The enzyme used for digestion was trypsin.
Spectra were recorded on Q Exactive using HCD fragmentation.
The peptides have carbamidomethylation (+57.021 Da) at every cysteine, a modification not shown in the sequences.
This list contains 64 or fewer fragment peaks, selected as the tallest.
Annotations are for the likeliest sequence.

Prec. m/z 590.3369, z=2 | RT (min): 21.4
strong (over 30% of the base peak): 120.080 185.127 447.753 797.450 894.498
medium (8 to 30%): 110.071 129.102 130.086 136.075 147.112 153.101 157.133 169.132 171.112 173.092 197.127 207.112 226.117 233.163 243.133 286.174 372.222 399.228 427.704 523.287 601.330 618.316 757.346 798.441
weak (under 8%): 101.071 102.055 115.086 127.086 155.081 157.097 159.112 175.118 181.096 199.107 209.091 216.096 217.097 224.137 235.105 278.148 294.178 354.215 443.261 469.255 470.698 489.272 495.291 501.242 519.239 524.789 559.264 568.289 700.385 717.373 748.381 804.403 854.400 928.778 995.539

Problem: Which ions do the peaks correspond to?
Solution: 101.071 is immonium Q, 129.102 is y_1-18, 130.086 is y_1-17, 147.112 is y_1, 155.081 is internal-AT-18, 157.133 is a_2, 169.132 is internal-PV-28, 171.112 is internal-TP-28, 173.092 is internal-AT, 181.096 is internal-TP-18, 185.127 is b_2, 197.127 is internal-PV, 199.107 is internal-TP, 226.117 is internal-PQ, 286.174 is b_3, 294.178 is internal-PPV, 372.222 is y_3, 399.228 is y_8^2, 443.261 is y_4, 447.753 is y_9^2, 489.272 is y_10-18^2, 523.287 is internal-PPVSAA, 524.789 is y_11-18^2, 601.330 is y_6, 797.450 is y_8, 894.498 is y_9, 995.539 is y_10

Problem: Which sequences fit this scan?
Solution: IATPPVSAAPQK (0.99)

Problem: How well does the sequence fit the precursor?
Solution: Referenced to the computed m/z of 590.3402, the error is -5.7 ppm.

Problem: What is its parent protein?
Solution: Proteoglycan 4 isoform X1 (LOC106560287, A0A1S3KIT2), residues 742 to 753; it is shared, with other genes numbering 1.